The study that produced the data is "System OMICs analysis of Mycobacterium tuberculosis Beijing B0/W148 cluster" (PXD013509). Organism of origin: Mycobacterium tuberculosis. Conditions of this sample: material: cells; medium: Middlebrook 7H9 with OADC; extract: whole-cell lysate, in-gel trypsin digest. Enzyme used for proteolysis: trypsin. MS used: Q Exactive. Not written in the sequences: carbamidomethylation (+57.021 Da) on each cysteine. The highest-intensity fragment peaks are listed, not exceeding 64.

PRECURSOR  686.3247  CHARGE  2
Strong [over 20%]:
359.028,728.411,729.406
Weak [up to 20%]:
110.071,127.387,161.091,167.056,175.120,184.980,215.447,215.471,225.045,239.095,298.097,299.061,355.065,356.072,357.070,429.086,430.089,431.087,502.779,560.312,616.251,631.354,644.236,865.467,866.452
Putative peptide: TSTGCHPAGGATVR (90%)
Chemical formula: C54H90N20O20S | Calculated monoisotopic mass: 1370.6361 Da | Intensity explained: 48% | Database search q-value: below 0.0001 | Taxon: Mycobacterium tuberculosis | Observed mass: 1370.635 Da | Order not fixed by the main ion series: T1-C5, G9-V13
Peak assignments: y8 (728.411); y1 (175.120); b6 (644.236); H immonium (110.071); y9 (865.467); a6 (616.251); y6 (560.312); int. CH (298.097); y7 (631.354); a2 (161.091)